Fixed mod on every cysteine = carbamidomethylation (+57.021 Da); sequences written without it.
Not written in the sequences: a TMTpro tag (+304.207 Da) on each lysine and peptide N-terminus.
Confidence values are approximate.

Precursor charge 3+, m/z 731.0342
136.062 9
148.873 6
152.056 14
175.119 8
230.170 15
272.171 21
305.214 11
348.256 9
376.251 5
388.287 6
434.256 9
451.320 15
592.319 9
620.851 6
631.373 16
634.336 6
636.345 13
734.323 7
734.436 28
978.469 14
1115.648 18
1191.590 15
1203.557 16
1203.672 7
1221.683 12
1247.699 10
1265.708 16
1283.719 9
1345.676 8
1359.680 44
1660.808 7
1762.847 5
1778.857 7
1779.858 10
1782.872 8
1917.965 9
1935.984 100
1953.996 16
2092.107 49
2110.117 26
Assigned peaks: 305.21: whole tag | 434.26: b1 | 451.32: y1 | 634.34: b3 | 734.44: y4 | 978.47: b6 | 1115.65: y8-98 | 1191.59: b8 | 1359.68: b10-98
Assignment: EAETQDGRVS[Phospho]PGEK
Probability: 90%
Modifications: phosphorylation on S10; Theoretical neutral mass: 2190.0815 Da; Bonds covered: 6 of 13; From protein: Periaxin (Prx, O55103); Position in protein: 1019-1032; Residues whose order the peaks leave open: A2-E3, T4-D6, G7-R8, V9-S10, P11-E13

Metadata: This one is from Mus musculus. The study asks whether the phosphatases Phlpp1 and Phlpp2 regulate endochondral ossification and how their loss changes chondrocyte signaling. Chondrocytes from wild type, Phlpp1-/-, Phlpp2-/- and Phlpp1/2 double knockout mice were profiled by TMTpro-multiplexed total and phospho-proteomics, alongside transcriptomics. The sample: material: chondrocytes; extract: phosphopeptide enriched (Fe-NTA); fraction: 07. The digestion used trypsin. The instrument in this experiment was Orbitrap Fusion Lumos.